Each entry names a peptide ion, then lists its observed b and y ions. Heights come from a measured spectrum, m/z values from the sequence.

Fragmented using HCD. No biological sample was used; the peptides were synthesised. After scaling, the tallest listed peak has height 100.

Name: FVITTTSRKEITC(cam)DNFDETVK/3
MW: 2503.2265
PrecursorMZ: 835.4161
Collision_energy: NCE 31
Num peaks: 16
147.113 18 y1
246.181 13 y2
347.229 12 y3
461.276 9 b4
476.271 25 y4
591.298 23 y5
671.303 5 y11++
738.367 9 y6
852.410 22 y7
967.437 25 y8
1127.467 53 y9
1130.034 2 b19++
1179.568 7 b20++
1228.515 100 y10
1341.599 58 y11
1470.642 21 y12

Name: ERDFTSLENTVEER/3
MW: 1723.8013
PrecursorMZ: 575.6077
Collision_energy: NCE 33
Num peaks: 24
175.119 48 y1
266.640 3 y4++
286.151 6 b2
304.162 48 y2
317.164 2 y5++
325.151 2 b5++
401.178 9 b3
425.209 2 b7++
433.204 68 y3
489.730 2 b8++
532.273 73 y4
548.246 11 b4
589.288 2 y10++
597.275 3 b10++
633.320 43 y5
649.294 18 b5
736.326 100 b6
747.363 91 y6
849.410 60 b7
876.406 45 y7
978.453 53 b8
989.490 4 y8
1076.522 2 y9
1092.496 13 b9

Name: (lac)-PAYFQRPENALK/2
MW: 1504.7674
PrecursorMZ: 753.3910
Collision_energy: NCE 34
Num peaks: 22
147.113 61 y1
170.081 84 b1
241.118 87 b2
260.197 32 y2
331.234 12 y3
404.182 45 b3
445.277 12 y4
551.250 10 b4
551.804 8 y9++
623.796 15 b10++
633.336 23 y10++
671.372 20 y6
827.473 16 y7
835.410 33 b6
955.532 34 y8
1061.505 28 b8
1102.600 62 y9
1175.548 33 b9
1246.585 100 b10
1265.664 36 y10
1336.701 42 y11
1359.669 54 b11

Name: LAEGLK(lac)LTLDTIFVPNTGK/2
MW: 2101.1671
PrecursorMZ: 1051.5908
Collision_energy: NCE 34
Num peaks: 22
147.113 2 y1
185.128 7 b2
204.134 3 y2
305.182 12 y3
314.171 2 b3
371.193 7 b4
419.225 5 y4
484.277 4 b5
516.278 100 y5
615.346 12 y6
684.393 6 b6
744.421 1 b13++
762.414 8 y7
797.477 2 b7
875.499 3 y8
898.524 2 b8
976.546 4 y9
1091.573 4 y10
1204.657 5 y11
1305.705 8 y12
1418.789 4 y13
1618.905 1 y14

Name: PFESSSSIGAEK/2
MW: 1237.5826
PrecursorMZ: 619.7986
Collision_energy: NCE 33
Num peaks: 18
147.113 12 y1
245.128 60 b2
276.155 7 y2
347.193 10 y3
374.171 26 b3
404.214 46 y4
461.203 6 b4
517.298 16 y5
548.235 1 b5
571.272 1 y11++
604.330 14 y6
691.362 16 y7
722.299 2 b7
778.394 26 y8
865.426 70 y9
892.405 2 b9
994.469 100 y10
1141.537 67 y11

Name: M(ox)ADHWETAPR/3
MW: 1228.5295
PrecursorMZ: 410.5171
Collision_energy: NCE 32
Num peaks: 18
136.589 1 y2++
175.119 41 y1
219.080 1 b2
222.632 3 y4++
272.172 100 y2
334.107 3 b3
343.209 17 y3
380.193 6 y6++
444.171 1 b7++
444.257 44 y4
448.722 12 y7++
471.166 2 b4
506.236 5 y8++
541.754 7 y9++
573.299 20 y5
657.245 2 b5
759.378 9 y6
786.288 1 b6

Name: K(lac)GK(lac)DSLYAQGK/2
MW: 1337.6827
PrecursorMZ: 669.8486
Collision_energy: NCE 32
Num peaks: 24
147.113 25 y1
204.134 100 y2
258.145 43 b2
332.193 41 y3
403.230 91 y4
458.261 93 b3
504.256 3 b8++
541.280 4 y9++
566.293 76 y5
568.285 2 b9++
569.791 1 y10++
573.288 34 b4
596.796 3 b10++
660.320 14 b5
679.377 23 y6
766.409 55 y7
773.404 19 b6
881.436 97 y8
936.467 8 b7
1007.504 5 b8
1081.552 36 y9
1135.563 2 b9
1138.574 75 y10
1192.584 1 b10

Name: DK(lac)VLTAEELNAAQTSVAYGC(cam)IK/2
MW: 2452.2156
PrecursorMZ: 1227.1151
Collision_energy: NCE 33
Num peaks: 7
147.113 7 y1
260.197 7 y2
316.150 100 b2
415.219 80 b3
477.249 12 y4
528.303 14 b4
629.350 7 b5

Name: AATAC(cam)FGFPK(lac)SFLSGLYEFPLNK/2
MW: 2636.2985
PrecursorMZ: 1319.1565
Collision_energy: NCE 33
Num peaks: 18
143.081 5 b2
147.113 3 y1
244.129 20 b3
261.156 30 y2
315.166 8 b4
374.240 6 y3
471.293 100 y4
618.361 38 y5
747.404 12 y6
906.483 5 y15++
910.467 18 y7
1023.551 3 y8
1080.572 14 y9
1167.604 22 y10
1280.688 9 y11
1427.757 8 y12
1514.789 13 y13
1811.958 26 y15

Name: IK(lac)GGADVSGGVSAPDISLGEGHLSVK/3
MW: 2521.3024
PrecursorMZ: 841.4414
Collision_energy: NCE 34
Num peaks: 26
147.113 35 y1
314.207 39 b2
333.213 11 y3
428.250 10 b4
446.297 9 y4
457.733 16 b10++
583.356 9 y5
614.314 17 b6
640.378 18 y6
676.364 18 y13++
713.383 14 b7
748.883 16 b16++
800.415 7 b8
826.442 53 y8
833.444 15 y17++
857.436 7 b9
914.458 32 b10
939.526 25 y9
1012.518 15 y21++
1026.558 42 y10
1139.642 19 y11
1188.606 10 b25++
1254.669 14 y12
1351.722 100 y13
1422.759 13 y14
1509.791 25 y15

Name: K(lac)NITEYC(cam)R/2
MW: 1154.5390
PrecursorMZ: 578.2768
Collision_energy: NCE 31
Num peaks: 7
175.119 29 y1
265.153 1 b4++
315.166 100 b2
428.250 39 b3
491.221 2 b7++
498.213 1 y3
529.298 4 b4

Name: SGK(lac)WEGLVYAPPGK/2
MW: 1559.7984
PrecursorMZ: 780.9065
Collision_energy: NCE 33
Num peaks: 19
145.061 1 b2
147.113 4 y1
204.134 3 y2
301.187 20 y3
345.177 42 b3
398.240 100 y4
451.261 2 y9++
469.277 12 y5
531.256 5 b4
632.340 6 y6
660.299 3 b5
717.320 1 b6
731.409 6 y7
830.404 3 b7
844.493 1 y8
901.514 10 y9
929.473 2 b8
1030.557 8 y10
1216.636 7 y11

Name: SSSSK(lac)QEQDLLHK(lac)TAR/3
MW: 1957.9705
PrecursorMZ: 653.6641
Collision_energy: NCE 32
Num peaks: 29
175.071 92 b2
175.119 94 y1
246.156 16 y2
262.103 13 b3
342.693 26 y5++
347.204 46 y3
349.135 3 b4
399.235 11 y6++
455.777 10 y7++
513.291 31 y8++
547.320 68 y4
549.251 8 b5
577.320 23 y9++
641.841 41 y10++
677.310 5 b6
684.379 100 y5
705.870 64 y11++
797.463 62 y6
805.928 52 y12++
806.353 2 b7
849.444 71 y13++
892.961 29 y14++
910.547 20 y7
936.477 5 y15++
1025.574 30 y8
1049.438 1 b9
1153.632 21 y9
1282.675 20 y10
1410.734 6 y11